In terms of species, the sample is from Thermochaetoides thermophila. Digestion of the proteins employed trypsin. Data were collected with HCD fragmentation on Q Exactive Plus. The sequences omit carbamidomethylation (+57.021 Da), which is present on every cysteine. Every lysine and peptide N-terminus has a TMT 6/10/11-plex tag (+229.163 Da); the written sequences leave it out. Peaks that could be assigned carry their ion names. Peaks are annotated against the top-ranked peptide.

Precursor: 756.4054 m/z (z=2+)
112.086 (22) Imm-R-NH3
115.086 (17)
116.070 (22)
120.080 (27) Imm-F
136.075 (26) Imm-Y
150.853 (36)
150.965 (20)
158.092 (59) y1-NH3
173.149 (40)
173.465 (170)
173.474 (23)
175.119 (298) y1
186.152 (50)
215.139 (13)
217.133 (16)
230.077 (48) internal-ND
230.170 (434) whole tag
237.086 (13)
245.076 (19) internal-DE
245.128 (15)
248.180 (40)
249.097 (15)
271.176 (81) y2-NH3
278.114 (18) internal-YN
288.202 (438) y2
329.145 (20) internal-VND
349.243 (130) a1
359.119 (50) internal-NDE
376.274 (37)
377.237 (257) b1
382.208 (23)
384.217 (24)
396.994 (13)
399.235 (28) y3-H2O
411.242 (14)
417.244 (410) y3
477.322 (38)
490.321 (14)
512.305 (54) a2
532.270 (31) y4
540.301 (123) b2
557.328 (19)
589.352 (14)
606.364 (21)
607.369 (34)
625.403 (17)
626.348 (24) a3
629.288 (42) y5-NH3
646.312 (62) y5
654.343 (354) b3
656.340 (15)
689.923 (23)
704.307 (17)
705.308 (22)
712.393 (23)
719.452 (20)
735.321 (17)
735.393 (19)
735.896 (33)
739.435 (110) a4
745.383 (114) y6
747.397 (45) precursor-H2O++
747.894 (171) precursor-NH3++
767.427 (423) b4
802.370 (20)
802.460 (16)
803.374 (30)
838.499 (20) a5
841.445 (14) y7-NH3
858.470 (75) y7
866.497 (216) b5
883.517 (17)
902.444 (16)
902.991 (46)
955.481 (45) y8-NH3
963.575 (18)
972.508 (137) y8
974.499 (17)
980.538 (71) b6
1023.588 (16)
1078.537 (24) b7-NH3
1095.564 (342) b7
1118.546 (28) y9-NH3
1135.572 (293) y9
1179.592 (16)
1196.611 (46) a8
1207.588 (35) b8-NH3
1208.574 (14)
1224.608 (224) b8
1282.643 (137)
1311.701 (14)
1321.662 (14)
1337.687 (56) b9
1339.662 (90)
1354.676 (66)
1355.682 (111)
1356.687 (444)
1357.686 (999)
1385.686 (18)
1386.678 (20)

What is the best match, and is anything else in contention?
#1 FYNIVNDELR | 99%

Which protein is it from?
aldehyde dehydrogenase (NAD(+)) (CTHT_0001500, G0RZ29, Chaetomium thermophilum), residues 5 to 14.

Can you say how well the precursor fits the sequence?
Calculated m/z 756.4064 implies an error of -1.3 ppm.